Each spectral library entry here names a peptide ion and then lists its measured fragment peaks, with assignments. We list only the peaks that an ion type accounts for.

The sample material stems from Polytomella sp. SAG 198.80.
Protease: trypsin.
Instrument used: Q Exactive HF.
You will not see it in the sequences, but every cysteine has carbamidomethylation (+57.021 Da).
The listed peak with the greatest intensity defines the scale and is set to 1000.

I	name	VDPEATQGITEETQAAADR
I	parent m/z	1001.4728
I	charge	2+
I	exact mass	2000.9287
[175.12, 14] <y(1)+>
[199.11, 12] <int PE-CO>
[227.10, 39] <int PE>
[298.14, 57] <int PEA>
[342.13, 16] <int DPE>
[361.18, 17] <y(3)+>
[399.19, 23] <int PEAT>
[413.16, 17] <int DPEA>
[432.22, 26] <y(4)+>
[441.20, 14] <b(4)+>
[503.26, 33] <y(5)+>
[512.24, 34] <b(5)+>
[527.25, 29] <int PEATQ>
[584.27, 19] <int PEATQG>
[595.28, 18] <b(6)-H2O+>
[613.29, 36] <b(6)+>
[631.32, 28] <y(6)+>
[732.36, 89] <y(7)+>
[741.34, 22] <b(7)+>
[798.37, 29] <b(8)+>
[843.39, 11] <y(8)-H2O+>
[861.41, 128] <y(8)+>
[885.42, 79] <y(17)-H2O++>
[894.42, 89] <y(17)++>
[911.44, 13] <b(9)+>
[972.43, 12] <y(9)-H2O+>
[990.45, 157] <y(9)+>
[1091.50, 744] <y(10)+>
[1204.58, 223] <y(11)+>
[1243.58, 37] <y(12)-H2O+>
[1261.60, 1000] <y(12)+>
[1372.63, 261] <y(13)-NH3+>
[1389.66, 373] <y(13)+>
[1472.69, 51] <y(14)-H2O+>
[1490.71, 608] <y(14)+>
[1543.73, 41] <y(15)-H2O+>
[1561.74, 337] <y(15)+>
Probability: 0.99

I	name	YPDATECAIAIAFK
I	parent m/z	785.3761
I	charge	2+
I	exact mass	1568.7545
[120.08, 475] <immonium F>
[129.10, 268] <y(1)-H2O+>
[130.09, 138] <y(1)-NH3+>
[136.07, 318] <immonium Y>
[147.11, 274] <y(1)+>
[233.13, 127] <a(2)+>
[261.12, 99] <b(2)+>
[294.18, 244] <y(2)+>
[365.22, 288] <y(3)+>
[376.15, 154] <b(3)+>
[478.30, 149] <y(4)+>
[549.34, 281] <y(5)+>
[893.49, 870] <y(8)+>
[908.34, 1000] <b(8)+>
Probability: 0.99

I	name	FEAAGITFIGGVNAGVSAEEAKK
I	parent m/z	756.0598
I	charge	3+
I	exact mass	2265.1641
[120.08, 64] <immonium F>
[129.10, 26] <y(1)-H2O+>
[249.12, 121] <a(2)+>
[277.12, 105] <b(2)+>
[346.24, 18] <y(3)+>
[348.15, 77] <b(3)+>
[475.29, 27] <y(4)+>
[543.29, 31] <y(11)-H2O++>
[604.32, 27] <y(5)+>
[658.84, 63] <y(14)++>
[675.37, 68] <y(6)+>
[690.35, 30] <b(7)+>
[715.38, 57] <y(15)++>
[744.39, 32] <y(7)-H2O+>
[762.40, 225] <y(7)+>
[837.41, 38] <b(8)+>
[918.48, 396] <y(9)+>
[989.52, 219] <y(10)+>
[1103.56, 466] <y(11)+>
[1259.64, 197] <y(13)+>
[1316.67, 1000] <y(14)+>
[1429.75, 256] <y(15)+>
Probability: 0.99

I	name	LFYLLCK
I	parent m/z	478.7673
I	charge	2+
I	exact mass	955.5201
[120.08, 415] <immonium F>
[129.10, 79] <y(1)-H2O+>
[130.09, 34] <y(1)-NH3+>
[136.08, 126] <immonium Y>
[147.11, 70] <y(1)+>
[233.16, 466] <a(2)+>
[249.16, 143] <int YL-CO>
[261.16, 100] <b(2)+>
[274.12, 126] <int LC>
[277.15, 263] <int YL>
[283.14, 84] <int FY-CO>
[289.13, 119] <y(2)-H2O+>
[307.14, 799] <y(2)+>
[311.14, 119] <int FY>
[390.24, 64] <int YLL>
[420.23, 644] <y(3)+>
[424.22, 168] <b(3)+>
[533.31, 473] <y(4)+>
[696.37, 1000] <y(5)+>
[843.44, 386] <y(6)+>
Probability: 0.99